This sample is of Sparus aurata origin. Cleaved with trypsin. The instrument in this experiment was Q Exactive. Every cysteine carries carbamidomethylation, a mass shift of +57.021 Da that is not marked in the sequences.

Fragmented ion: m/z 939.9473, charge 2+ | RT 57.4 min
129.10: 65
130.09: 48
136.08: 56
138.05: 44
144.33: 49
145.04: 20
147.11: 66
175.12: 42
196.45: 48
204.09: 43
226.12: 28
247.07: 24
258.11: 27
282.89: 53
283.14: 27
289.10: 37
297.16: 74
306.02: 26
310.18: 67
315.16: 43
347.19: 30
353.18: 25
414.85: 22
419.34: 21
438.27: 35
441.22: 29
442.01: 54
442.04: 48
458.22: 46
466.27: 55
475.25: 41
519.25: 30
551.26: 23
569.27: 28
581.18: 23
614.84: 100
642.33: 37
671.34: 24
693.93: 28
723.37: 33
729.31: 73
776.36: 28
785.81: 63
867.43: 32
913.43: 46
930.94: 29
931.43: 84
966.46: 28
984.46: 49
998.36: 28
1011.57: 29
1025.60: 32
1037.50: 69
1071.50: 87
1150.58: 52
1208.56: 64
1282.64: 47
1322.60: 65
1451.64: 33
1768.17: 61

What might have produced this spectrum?
VSQLENHSAAICQMYK
Match probability: 99%

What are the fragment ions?
147.11: y_1 +K
310.18: y_2 +Y
441.22: y_3 +M
569.27: y_4 +Q
729.31: y_5 +C
913.43: y_7 +AI
984.46: y_8 +A
1071.50: y_9 +S
1208.56: y_10 +H
1322.60: y_11 +N
1451.64: y_12 +E
315.16: b_3 +VSQ
671.34: b_6 +LEN
966.46: b_9 +HSA
1037.50: b_10 +A
519.25: b_10^2
1150.58: b_11 +I
129.10: y_1-H2O
130.09: y_1-NH3
297.16: b_3-H2O
776.36: b_14-H2O^2
930.94: parent-H2O^2
931.43: parent-NH3^2
289.10: int(CQ)
458.22: int(SQLE)
136.08: immonium Y

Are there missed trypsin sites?
None.

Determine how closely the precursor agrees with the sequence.
The m/z should be 939.9455 in theory, so the error is +1.9 ppm.

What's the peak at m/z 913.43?
m/z: 913.43 | Ion: y_7 | Description: the last 7 residues (AICQMYK), charge 1+

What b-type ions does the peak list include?
b3, b6, b9, b10 and b11.